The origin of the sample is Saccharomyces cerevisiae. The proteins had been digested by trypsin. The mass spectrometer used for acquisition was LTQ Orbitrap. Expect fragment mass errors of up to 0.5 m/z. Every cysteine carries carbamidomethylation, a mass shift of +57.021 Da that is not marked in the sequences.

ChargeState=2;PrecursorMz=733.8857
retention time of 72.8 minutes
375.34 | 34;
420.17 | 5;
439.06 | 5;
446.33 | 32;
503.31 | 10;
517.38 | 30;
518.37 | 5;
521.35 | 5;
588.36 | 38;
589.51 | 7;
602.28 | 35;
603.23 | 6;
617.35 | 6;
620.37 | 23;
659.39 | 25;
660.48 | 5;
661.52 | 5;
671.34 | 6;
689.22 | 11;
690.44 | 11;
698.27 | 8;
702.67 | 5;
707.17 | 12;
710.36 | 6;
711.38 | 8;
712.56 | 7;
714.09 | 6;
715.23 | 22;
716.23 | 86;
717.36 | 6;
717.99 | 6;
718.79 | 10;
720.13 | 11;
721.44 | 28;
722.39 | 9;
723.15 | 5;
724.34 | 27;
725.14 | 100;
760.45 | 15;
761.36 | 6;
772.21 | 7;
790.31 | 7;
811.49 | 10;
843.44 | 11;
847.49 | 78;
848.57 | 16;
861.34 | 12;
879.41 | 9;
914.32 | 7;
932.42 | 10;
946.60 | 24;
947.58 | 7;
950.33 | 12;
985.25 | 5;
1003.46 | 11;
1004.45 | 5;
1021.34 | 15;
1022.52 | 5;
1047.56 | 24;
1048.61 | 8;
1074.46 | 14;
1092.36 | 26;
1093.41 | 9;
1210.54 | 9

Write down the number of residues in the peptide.
Number of residues: 16.

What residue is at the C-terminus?
Arginine (R).

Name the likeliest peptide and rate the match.
AGGAYTVSTAAAATVR (0.99)

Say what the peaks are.
375.34 [y3], 420.17 [b5], 446.33 [y4], 503.31 [b6-H2O], 517.38 [y5], 518.37 [y5 iso1], 521.35 [b6], 588.36 [y6], 589.51 [y6 iso1], 602.28 [b7-H2O], 603.23 [b7-H2O iso1], 620.37 [b7], 659.39 [y7], 660.48 [y7 iso1], 707.17 [b8], 725.14 [precursor-H2O(2+)], 760.45 [y8], 761.36 [y8 iso1], 790.31 [b9-H2O], 847.49 [y9], 848.57 [y9 iso1], 861.34 [b10-H2O], 879.41 [b10], 932.42 [b11-H2O], 946.60 [y10], 947.58 [y10 iso1], 950.33 [b11], 1003.46 [b12-H2O], 1004.45 [b12-H2O iso1], 1021.34 [b12], 1022.52 [b12 iso1], 1047.56 [y11], 1048.61 [y11 iso1], 1074.46 [b13-H2O], 1092.36 [b13], 1093.41 [b13 iso1], 1210.54 [y12]

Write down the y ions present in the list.
y3, y4, y5, y6, y7, y8, y9, y10, y11 and y12.

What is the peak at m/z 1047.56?
m/z 1047.56 is assigned as y11, that is, the last 11 residues (TVSTAAAATVR), charge 1+.

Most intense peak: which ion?
The ion observed at m/z 725.14 is precursor-H2O(2+). It represents the whole peptide after loss of water.

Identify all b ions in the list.
b5, b6, b7, b8, b10, b11, b12 and b13.